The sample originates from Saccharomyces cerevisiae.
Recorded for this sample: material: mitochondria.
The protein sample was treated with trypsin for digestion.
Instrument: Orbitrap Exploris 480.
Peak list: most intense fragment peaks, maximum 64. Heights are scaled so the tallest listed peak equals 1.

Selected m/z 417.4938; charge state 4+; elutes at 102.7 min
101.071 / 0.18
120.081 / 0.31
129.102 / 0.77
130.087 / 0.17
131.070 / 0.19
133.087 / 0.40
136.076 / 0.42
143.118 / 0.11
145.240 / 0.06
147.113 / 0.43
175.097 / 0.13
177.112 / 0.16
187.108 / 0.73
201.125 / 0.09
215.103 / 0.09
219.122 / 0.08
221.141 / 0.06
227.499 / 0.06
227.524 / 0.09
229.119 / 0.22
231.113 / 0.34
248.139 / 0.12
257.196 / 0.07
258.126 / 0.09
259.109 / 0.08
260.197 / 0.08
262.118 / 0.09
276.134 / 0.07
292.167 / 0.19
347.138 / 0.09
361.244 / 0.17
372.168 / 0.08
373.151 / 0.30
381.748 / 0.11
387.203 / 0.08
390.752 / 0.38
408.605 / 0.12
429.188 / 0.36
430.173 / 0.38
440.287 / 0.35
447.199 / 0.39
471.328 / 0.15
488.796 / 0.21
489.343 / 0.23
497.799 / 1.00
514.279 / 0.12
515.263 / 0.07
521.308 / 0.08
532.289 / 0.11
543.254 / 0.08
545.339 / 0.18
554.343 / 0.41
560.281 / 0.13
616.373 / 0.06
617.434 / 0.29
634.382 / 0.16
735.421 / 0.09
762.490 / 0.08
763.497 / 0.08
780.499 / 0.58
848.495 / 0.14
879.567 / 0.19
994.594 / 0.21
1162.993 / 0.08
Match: QFNGLLDVYKKTLK
Confidence in the match: 50%
Next best: QFNGLIDVYKKTLK (prob. 50%)
The I/L forms fit the peaks equally well.
Neutral mass: 1665.946 Da
Fragment annotation (best match):
mz,ion
101.071,a1
120.081,imm. F
129.102,y1-H2O
130.087,y1-NH3
136.076,imm. Y
147.113,y1
187.108,DV-CO internal
201.125,LD-CO internal
215.103,DV internal
229.119,LD internal
248.139,a2
257.196,KK internal
258.126,b2-H2O
259.109,b2-NH3
260.197,y2
262.118,FN internal
276.134,b2
292.167,YK internal
361.244,y3
372.168,b3-H2O
373.151,b3-NH3
381.748,y6-H2O 2+
390.752,y6 2+
429.188,b4-H2O
430.173,b4-NH3
440.287,y7 2+
447.199,b4
471.328,y4-H2O
488.796,y8-H2O 2+
489.343,y4
497.799,y8 2+
521.308,YKKT internal
532.289,a5
543.254,b5-NH3
545.339,y9-H2O 2+
554.343,y9 2+
560.281,b5
617.434,y5
762.490,y6-H2O
780.499,y6
879.567,y7
994.594,y8